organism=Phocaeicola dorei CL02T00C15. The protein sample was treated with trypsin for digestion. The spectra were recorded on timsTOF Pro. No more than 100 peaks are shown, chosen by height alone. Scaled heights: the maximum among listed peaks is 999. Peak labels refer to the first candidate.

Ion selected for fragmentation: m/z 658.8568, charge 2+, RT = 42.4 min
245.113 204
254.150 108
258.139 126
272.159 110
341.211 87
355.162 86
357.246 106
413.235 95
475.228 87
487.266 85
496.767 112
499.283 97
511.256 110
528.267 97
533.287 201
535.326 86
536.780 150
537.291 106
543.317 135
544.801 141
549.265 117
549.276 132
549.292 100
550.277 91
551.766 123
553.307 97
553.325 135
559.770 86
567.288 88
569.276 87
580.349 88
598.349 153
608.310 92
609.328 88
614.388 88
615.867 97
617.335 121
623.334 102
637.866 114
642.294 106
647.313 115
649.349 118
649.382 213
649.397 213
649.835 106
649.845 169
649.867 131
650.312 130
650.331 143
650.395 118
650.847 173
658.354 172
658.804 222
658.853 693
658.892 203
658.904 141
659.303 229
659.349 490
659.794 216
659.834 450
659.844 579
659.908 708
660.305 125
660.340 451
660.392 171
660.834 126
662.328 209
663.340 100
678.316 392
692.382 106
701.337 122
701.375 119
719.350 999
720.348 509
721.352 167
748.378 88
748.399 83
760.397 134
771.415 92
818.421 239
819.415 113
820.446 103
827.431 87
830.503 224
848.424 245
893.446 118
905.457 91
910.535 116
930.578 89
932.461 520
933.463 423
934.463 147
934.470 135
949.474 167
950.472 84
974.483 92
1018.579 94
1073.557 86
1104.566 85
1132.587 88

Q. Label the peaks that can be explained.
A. 254.150 (b3-18); 272.159 (b3); 499.283 (b5); 533.287 (y5); 580.349 (b6-18); 598.349 (b6); 649.845 (parent-18(2+)); 650.331 (parent-17(2+)); 658.853 (parent(2+)); 662.328 (y6); 701.337 (y7-18); 719.350 (y7); 720.348 (y7 M+1); 721.352 (y7 M+2); 818.421 (y8); 932.461 (y9); 933.463 (y9 M+1); 934.463 (y9 M+2); 934.470 (y9 M+2); 1132.587 (y11)

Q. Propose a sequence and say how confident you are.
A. IASINVGEGMLGR [0.99]

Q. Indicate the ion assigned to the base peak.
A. The ion observed at m/z 719.350 is y7. It represents the last 7 residues (GEGMLGR), charge 1+.

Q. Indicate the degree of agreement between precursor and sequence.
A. With a calculated m/z of 658.8532, the error comes to +5.5 ppm.

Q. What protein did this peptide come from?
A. ATP synthase subunit alpha (atpA, A0AA95HIY4), residues 96 to 108.

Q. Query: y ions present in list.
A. y5, y6, y7, y8, y9 and y11.